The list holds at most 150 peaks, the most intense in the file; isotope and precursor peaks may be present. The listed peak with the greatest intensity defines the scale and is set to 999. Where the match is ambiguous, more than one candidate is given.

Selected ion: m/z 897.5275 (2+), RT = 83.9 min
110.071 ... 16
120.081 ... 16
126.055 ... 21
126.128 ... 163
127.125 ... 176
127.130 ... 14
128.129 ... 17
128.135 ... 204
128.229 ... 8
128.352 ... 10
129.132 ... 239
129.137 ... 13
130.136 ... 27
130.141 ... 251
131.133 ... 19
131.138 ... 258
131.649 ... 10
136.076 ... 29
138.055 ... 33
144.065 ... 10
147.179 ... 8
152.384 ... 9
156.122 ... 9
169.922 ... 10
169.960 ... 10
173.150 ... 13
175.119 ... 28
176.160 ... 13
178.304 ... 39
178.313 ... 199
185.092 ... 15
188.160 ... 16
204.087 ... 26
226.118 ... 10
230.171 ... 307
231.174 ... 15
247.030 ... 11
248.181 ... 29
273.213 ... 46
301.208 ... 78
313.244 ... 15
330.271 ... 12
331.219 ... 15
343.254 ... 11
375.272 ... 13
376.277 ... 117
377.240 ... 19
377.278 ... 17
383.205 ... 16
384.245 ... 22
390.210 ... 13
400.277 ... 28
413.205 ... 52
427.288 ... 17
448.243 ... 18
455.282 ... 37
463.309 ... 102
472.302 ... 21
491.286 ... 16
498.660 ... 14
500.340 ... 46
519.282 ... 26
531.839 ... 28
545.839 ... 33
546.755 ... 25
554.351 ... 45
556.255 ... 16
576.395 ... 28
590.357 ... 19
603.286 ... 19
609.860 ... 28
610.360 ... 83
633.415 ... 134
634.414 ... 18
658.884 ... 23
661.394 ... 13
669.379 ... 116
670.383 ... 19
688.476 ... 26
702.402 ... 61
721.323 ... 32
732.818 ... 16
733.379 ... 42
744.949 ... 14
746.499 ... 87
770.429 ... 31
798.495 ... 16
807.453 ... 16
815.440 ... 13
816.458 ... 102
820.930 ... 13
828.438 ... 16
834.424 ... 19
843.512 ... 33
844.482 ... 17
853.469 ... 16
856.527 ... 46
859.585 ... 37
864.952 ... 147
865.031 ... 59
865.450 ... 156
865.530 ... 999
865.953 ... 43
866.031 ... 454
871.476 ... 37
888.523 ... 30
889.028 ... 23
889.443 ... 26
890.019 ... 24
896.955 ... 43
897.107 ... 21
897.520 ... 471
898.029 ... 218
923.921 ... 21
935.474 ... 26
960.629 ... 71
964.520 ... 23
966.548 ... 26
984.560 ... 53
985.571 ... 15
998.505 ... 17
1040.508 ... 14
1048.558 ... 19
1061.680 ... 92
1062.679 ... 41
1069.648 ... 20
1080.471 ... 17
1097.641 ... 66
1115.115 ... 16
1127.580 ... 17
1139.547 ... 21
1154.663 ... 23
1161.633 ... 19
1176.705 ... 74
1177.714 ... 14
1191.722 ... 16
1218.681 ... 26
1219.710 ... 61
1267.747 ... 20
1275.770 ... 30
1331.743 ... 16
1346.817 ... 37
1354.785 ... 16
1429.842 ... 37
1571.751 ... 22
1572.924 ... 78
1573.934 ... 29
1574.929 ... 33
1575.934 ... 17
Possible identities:
- (tmt)-AM(ox)AVDTTILGLSK(tmt): 0.99
Modifications: a TMT 6/10/11-plex tag on the N-terminus, oxidation on M2 and a TMT 6/10/11-plex tag on K13
Precursor mass error: +1.7 ppm
Intensity explained: 60%
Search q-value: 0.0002
Order not fixed by the main ion series: none
Matched peaks: 376.277 (y(1) +K(tmt)), 463.309 (y(2) +S), 576.395 (y(3) +L), 633.415 (y(4) +G), 746.499 (y(5) +L), 859.585 (y(6) +I), 960.629 (y(7) +T), 1061.680 (y(8) +T), 1176.705 (y(9) +D), 1275.770 (y(10) +V), 1346.817 (y(11) +A), 301.208 (b(1) +(tmt)-A), 448.243 (b(2) +M(ox)), 519.282 (b(3) +A), 733.379 (b(5) +VD), 834.424 (b(6) +T), 935.474 (b(7) +T), 1048.558 (b(8) +I), 1161.633 (b(9) +L), 1331.743 (b(11) +GL), 472.302 (y(7)-NH3^2), 1429.842 (y(12)-CH4SO), 384.245 (b(2)-CH4SO), 455.282 (b(3)-CH4SO), 554.351 (b(4)-CH4SO), 669.379 (b(5)-CH4SO), 770.429 (b(6)-CH4SO), 871.476 (b(7)-CH4SO), 984.560 (b(8)-CH4SO), 1097.641 (b(9)-CH4SO), 1154.663 (b(10)-CH4SO), 1267.747 (b(11)-CH4SO), 1354.785 (b(12)-CH4SO), 273.213 (a(1)), 491.286 (a(3)), 865.530 (precursor-CH4SO^2), 888.523 (precursor-H2O^2), 230.171 (cleaved tag), 126.128 (tag reporter), 127.125 (tag reporter), 127.130 (tag reporter), 128.129 (tag reporter), 128.135 (tag reporter), 129.132 (tag reporter), 129.137 (tag reporter), 130.136 (tag reporter), 130.141 (tag reporter), 131.133 (tag reporter), 131.138 (tag reporter), 231.174 (cleaved tag iso1), 377.278 (y(1) iso1), 634.414 (y(4) iso1), 670.383 (b(5)-CH4SO iso1), 866.031 (precursor-CH4SO^2 iso1), 889.028 (precursor-H2O^2 iso1), 985.571 (b(8)-CH4SO iso1), 1062.679 (y(8) iso1), 1177.714 (y(9) iso1)

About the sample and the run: Sampled organism(s): Arabidopsis thaliana. Sample details: strain: Col-4; material: seedlings; genotype: wild type; medium: half-strength Murashige and Skoog, 1% sucrose, agar; fraction: 5. Enzyme used for proteolysis: trypsin. Instrument: Orbitrap Fusion Lumos; fragmentation: HCD.